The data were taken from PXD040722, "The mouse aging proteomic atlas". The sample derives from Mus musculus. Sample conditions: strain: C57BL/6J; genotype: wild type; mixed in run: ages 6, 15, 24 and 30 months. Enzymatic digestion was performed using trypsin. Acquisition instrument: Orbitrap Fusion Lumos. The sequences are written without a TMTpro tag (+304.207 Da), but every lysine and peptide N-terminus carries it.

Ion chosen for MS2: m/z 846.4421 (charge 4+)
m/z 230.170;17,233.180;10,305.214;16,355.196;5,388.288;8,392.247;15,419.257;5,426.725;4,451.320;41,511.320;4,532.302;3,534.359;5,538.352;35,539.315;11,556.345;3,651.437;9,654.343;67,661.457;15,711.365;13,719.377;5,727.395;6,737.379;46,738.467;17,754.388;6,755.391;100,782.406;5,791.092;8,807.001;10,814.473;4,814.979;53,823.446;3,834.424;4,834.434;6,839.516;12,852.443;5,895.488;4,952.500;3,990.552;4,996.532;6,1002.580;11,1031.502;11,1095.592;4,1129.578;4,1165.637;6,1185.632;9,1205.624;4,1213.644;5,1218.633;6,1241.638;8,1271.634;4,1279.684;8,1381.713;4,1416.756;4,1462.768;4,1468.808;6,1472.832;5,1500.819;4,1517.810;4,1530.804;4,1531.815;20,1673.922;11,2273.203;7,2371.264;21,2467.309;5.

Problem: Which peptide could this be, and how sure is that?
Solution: SFDTPPPPM(ox)DEKHNYYTSISK, probability 0.99

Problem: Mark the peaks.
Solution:
305.21	whole tag
392.25	b1
451.32	y1
511.32	a2
538.35	y2
539.32	b2
651.44	y3
654.34	b3
727.40	a4
737.38	b4-H2O
738.47	y4
755.39	b4
834.43	b5-H2O
839.52	y5
852.44	b5
1002.58	y6
1165.64	y7
1279.68	y8
1416.76	y9
2273.20	y14-CH4SO
2467.31	y16-CH4SO

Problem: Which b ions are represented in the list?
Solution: b1, b2, b3, b4 and b5.